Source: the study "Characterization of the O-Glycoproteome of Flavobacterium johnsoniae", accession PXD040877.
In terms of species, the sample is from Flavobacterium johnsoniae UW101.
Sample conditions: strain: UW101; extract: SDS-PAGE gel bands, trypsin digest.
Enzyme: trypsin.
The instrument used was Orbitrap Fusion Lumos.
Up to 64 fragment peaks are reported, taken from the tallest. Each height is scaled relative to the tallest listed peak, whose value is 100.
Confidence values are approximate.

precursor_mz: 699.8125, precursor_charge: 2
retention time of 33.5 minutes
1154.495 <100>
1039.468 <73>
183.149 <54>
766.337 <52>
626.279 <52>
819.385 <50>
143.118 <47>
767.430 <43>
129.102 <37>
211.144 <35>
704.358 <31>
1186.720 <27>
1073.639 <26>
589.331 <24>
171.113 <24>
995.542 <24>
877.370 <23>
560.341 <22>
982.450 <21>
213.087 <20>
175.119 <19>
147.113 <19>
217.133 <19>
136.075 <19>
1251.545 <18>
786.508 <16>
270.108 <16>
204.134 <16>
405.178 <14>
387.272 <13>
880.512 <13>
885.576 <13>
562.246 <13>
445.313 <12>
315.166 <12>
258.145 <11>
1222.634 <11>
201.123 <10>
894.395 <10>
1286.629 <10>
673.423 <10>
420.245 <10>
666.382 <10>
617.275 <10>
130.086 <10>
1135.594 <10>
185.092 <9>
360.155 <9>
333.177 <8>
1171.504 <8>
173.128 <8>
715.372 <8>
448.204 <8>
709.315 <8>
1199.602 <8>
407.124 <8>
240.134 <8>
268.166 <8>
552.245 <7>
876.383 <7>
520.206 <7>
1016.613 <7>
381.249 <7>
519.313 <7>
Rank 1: FPDGYDDSDVIR
Match confidence: 0.99
PTMs: none | Elemental formula: C61H87N15O23 | Theoretical neutral mass: 1397.6099 Da | Precursor mass error: +0.4 ppm | Share of listed intensity explained: 37% | Backbone bonds with an ion: 9 of 11 | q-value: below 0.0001 | From protein: DNA primase (Fjoh_2809, A5FG34) | Organism: Flavobacterium johnsoniae | Observed mass: 1397.610 Da | Stretches of unproven order: S8-D9, V10-I11
Peak identities: 175.119 is y1 +R; 387.272 is y3 +VI; 589.331 is y5 +SD; 704.358 is y6 +D; 819.385 is y7 +D; 982.450 is y8 +Y; 1039.468 is y9 +G; 1154.495 is y10 +D; 1251.545 is y11 +P; 626.279 is y11(2+); 360.155 is b3 +FPD; 617.275 is y11-18(2+); 217.133 is a2; 270.108 is internal-PDG; 136.075 is imm(Y)
Probable second peptide in the scan: ISGM[Oxidation]DITFVTTAK (2+, m/z 700.36): 147.113 is y1; 201.123 is b2; 258.145 is b3; 405.178 is b4; 420.245 is y4; 519.313 is y5; 520.206 is b5; 666.382 is y6; 767.430 is y7; 880.512 is y8; 995.542 is y9; 1199.602 is y11; 1286.629 is y12